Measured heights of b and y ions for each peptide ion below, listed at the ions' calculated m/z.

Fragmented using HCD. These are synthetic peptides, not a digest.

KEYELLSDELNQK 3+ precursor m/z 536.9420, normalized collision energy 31
[147.11,14] y1
[258.14,15] b2
[275.17,9] y2
[275.63,2] b4^2
[373.69,1] y6^2
[388.71,1] b6^2
[389.21,29] y3
[417.20,6] y7^2
[421.21,4] b3
[432.23,3] b7^2
[473.75,1] y8^2
[502.30,32] y4
[550.25,28] b4
[631.34,29] y5
[663.33,100] b5
[746.37,33] y6
[776.42,23] b6
[833.40,68] y7
[863.45,3] b7
[946.48,5] y8
[978.48,4] b8
[1107.52,3] b9

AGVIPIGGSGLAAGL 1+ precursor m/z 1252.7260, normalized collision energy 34
[129.07,2] b2
[132.10,1] y1
[189.12,10] y2
[228.13,100] b3
[260.16,7] y3
[331.20,12] y4
[341.22,22] b4
[438.27,40] b5
[444.28,3] y5
[501.30,3] y6
[551.36,7] b6
[588.34,2] y7
[645.36,4] y8
[665.40,4] b8
[702.38,11] y9
[752.43,4] b9
[809.45,12] b10
[815.46,2] y10
[912.51,42] y11
[922.54,5] b11
[993.57,4] b12
[1025.60,3] y12
[1064.61,1] b13

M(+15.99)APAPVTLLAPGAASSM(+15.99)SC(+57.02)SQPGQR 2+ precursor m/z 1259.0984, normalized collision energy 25
[175.12,4] y1
[219.08,6] b2
[316.13,4] b3
[387.17,22] b4
[457.25,40] y4
[583.29,20] b6
[585.31,3] y5
[684.34,4] b7
[797.42,19] b8
[910.51,39] b9
[981.54,66] b10
[1066.02,8] y21^2
[1240.50,8] y11
[1311.54,8] y12
[1382.58,2] y13
[1439.60,4] y14
[1536.65,100] y15
[1607.69,34] y16
[1720.77,10] y17
[1833.86,3] y18
[1934.91,9] y19

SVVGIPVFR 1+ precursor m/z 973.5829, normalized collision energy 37
[175.12,91] y1
[187.11,56] b2
[286.18,23] b3
[322.19,18] y2
[343.20,100] b4
[518.31,69] y4
[631.39,6] y5
[688.41,10] y6
[787.48,7] y7

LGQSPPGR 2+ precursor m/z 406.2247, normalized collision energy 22
[171.11,14] b2
[213.63,11] y4^2
[232.14,4] y2
[299.17,35] b3
[321.17,32] y6^2
[329.19,12] y3
[349.68,4] y7^2
[386.20,26] b4
[426.25,99] y4
[483.26,1] b5
[513.28,100] y5
[641.34,13] y6
[698.36,40] y7

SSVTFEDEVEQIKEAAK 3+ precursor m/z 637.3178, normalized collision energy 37
[147.11,62] y1
[175.07,80] b2
[218.15,38] y2
[274.14,17] b3
[289.19,49] y3
[375.19,28] b4
[394.24,2] y7^2
[418.23,58] y4
[458.76,10] y8^2
[508.29,17] y9^2
[546.32,87] y5
[572.81,12] y10^2
[630.33,31] y11^2
[659.41,48] y6
[694.85,31] y12^2
[768.38,26] y13^2
[787.47,43] y7
[818.91,16] y14^2
[916.51,100] y8
[1015.58,41] y9
[1144.62,18] y10
[1259.65,36] y11
[1388.69,23] y12
[1535.76,3] y13

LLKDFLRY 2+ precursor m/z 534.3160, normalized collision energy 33
[182.08,6] y1
[227.18,9] b2
[338.18,4] y2
[355.27,1] b3
[421.23,61] y6^2
[443.78,3] b7^2
[451.27,6] y3
[470.30,4] b4
[477.77,22] y7^2
[598.33,41] y4
[713.36,96] y5
[841.46,100] y6
[954.54,17] y7

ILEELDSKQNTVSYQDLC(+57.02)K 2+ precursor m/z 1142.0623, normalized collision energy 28
[227.18,33] b2
[307.14,83] y2
[356.22,33] b3
[420.23,67] y3
[485.26,50] b4
[535.25,50] y4
[663.31,33] y5
[713.37,33] b6
[826.38,33] y6
[913.41,100] y7
[1012.48,33] y8
[1056.56,33] b9
[1113.52,33] y9
[1355.63,33] y11
[1570.75,17] y13

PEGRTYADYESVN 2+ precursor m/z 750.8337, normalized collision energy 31
[133.06,85] y1
[227.10,18] b2
[232.13,37] y2
[284.12,3] b3
[319.16,10] y3
[388.19,4] b7^2
[440.23,9] b4
[445.70,60] b8^2
[527.24,42] b9^2
[541.27,6] b5
[591.76,70] b10^2
[635.27,85] b11^2
[684.81,6] b12^2
[704.34,9] b6
[775.37,22] b7
[890.40,100] b8
[1053.46,30] b9
[1182.51,57] b10
[1269.54,37] b11
[1274.56,6] y11
[1368.61,13] b12

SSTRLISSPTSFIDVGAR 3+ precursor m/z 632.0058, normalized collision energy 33
[175.07,4] b2
[175.12,12] y1
[246.16,2] y2
[303.18,21] y3
[329.70,1] b6^2
[389.22,1] y7^2
[402.25,71] y4
[416.73,3] b8^2
[432.22,9] b4
[465.26,5] b9^2
[515.78,3] b10^2
[517.27,100] y5
[531.78,11] y10^2
[545.30,9] b5
[630.36,85] y6
[658.39,26] b6
[745.42,24] b7
[777.43,42] y7
[796.42,3] b15^2
[832.45,79] b8
[860.47,1] y16^2
[864.46,57] y8
[965.51,28] y9
[1030.55,10] b10
[1062.56,12] y10
[1117.58,14] b11
[1264.65,10] b12